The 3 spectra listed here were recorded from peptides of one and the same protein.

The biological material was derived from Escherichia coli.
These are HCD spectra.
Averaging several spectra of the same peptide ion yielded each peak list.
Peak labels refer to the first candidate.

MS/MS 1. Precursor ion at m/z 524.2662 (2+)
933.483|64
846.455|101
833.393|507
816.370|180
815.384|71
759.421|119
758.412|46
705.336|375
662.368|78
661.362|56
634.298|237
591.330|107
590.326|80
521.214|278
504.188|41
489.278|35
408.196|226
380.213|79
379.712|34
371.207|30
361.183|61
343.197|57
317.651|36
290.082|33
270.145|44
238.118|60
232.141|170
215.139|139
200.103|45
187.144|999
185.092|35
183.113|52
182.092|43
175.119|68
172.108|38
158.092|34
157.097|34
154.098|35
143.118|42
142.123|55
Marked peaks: 158.092 (y1-NH3), 172.108 (QA-CO internal), 175.119 (y1), 187.144 (a2), 200.103 (QA internal), 215.139 (b2), 232.141 (y2), 290.082 (C(cam)E internal), 317.651 (y5++), 343.197 (b3), 361.183 (y3), 408.196 (y7-H2O++), 504.188 (y4-NH3), 521.214 (y4), 634.298 (y5), 705.336 (y6), 815.384 (y7-H2O), 833.393 (y7)
Top candidate: TIQAIC(cam)EGR, very strong

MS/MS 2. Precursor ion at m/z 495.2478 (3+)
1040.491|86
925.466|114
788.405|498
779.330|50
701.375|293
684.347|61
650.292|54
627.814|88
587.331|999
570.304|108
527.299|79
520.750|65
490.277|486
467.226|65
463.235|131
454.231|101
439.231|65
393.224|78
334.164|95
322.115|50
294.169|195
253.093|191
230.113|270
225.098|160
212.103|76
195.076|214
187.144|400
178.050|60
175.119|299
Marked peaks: 175.119 (y1), 212.103 (b2-H2O), 225.098 (HS internal), 230.113 (b2), 253.093 (DH internal), 294.169 (y5++), 393.224 (y3), 454.231 (y8-H2O++), 463.235 (y8++), 467.226 (TLDH internal), 490.277 (y4), 520.750 (y9++), 570.304 (y5-NH3), 587.331 (y5), 627.814 (y11++), 684.347 (y6-NH3), 701.375 (y6), 788.405 (y7), 925.466 (y8), 1040.491 (y9)
Top candidate: TQTLDHSNPPFAR, very strong

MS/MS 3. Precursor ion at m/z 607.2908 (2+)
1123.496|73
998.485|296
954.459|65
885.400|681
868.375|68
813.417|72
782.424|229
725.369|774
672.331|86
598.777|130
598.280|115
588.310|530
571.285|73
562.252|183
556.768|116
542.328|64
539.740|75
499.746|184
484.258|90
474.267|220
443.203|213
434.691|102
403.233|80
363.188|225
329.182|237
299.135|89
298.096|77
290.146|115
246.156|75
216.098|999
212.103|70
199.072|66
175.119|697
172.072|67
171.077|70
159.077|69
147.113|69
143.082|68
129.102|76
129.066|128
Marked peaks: 175.119 (y1), 199.072 (b2-NH3), 216.098 (b2), 290.146 (y2), 298.096 (C(cam)H internal), 329.182 (b3), 363.188 (y6++), 403.233 (y3), 434.691 (y7-NH3++), 443.203 (y7++), 474.267 (y4), 499.746 (y8++), 556.768 (y9++), 571.285 (y5-NH3), 588.310 (y5), 598.280 (precursor-H2O++), 598.777 (precursor-NH3++), 725.369 (y6), 868.375 (y7-NH3), 885.400 (y7), 998.485 (y8)
Top candidate: TNLC(cam)HNAIDR, very strong

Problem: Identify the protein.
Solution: Propionate--CoA ligase (prpE, P77495).

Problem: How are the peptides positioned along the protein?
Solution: TQTLDHSNPPFAR (32-44), TNLCHNAIDR (51-60), TIQAICEGR (597-605).

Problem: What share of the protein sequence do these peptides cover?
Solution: 32/628 residues (5%).